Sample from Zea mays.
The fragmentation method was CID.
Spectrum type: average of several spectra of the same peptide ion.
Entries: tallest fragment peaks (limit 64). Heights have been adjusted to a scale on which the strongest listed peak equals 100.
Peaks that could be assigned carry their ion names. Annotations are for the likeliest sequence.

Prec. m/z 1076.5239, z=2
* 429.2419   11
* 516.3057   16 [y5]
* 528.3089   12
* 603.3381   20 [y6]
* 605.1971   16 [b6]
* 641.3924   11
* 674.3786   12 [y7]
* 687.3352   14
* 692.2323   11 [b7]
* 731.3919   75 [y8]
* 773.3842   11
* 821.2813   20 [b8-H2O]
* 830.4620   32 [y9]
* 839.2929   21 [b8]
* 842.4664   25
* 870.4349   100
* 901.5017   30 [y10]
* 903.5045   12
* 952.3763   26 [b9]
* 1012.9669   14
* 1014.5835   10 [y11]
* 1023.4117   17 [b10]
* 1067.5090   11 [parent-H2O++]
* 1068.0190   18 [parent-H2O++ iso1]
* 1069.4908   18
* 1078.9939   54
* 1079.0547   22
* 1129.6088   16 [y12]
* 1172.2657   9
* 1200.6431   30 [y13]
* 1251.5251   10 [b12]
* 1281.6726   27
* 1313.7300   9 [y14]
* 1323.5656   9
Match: SGDTEDSFIADLAVGASAGQIK, probability 99%
PTMs: none
Formula: C91H146N24O36
Backbone bonds with an ion: 12 of 21
Residues the ladder does not order: S1-D6, A18-K22